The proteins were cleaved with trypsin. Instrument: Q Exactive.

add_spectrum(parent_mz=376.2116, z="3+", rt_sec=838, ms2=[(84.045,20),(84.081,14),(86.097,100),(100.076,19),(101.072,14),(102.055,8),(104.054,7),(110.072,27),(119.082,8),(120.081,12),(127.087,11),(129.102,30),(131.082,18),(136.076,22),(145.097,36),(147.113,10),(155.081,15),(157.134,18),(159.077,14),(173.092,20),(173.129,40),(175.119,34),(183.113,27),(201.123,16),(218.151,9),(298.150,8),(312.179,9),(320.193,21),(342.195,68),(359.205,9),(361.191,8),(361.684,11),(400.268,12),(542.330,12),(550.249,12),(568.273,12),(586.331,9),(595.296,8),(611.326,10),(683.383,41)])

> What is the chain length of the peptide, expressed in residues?
11 amino acid residues.

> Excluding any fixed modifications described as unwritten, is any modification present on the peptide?
No, none.

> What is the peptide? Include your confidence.
ATASLPADKPR
Reliability: 99%

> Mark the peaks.
175.119	y1
400.268	y3
586.331	y5
683.383	y6
342.195	y6++
173.092	b2
155.081	b2-H2O
145.097	a2
131.082	AS-CO internal
159.077	AS internal
173.129	SL-CO internal
183.113	SL-H2O internal
201.123	SL internal
84.081	immonium K-NH3
86.097	immonium L/I

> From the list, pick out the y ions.
y1, y3, y5 and y6.

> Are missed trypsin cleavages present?
Missed sites: 0.

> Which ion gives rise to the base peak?
m/z 86.097 represents immonium L/I, namely the immonium ion of leucine or isoleucine.

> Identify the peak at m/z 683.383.
Ion y6 is the peak at m/z 683.383: the last 6 residues (PADKPR), charge 1+.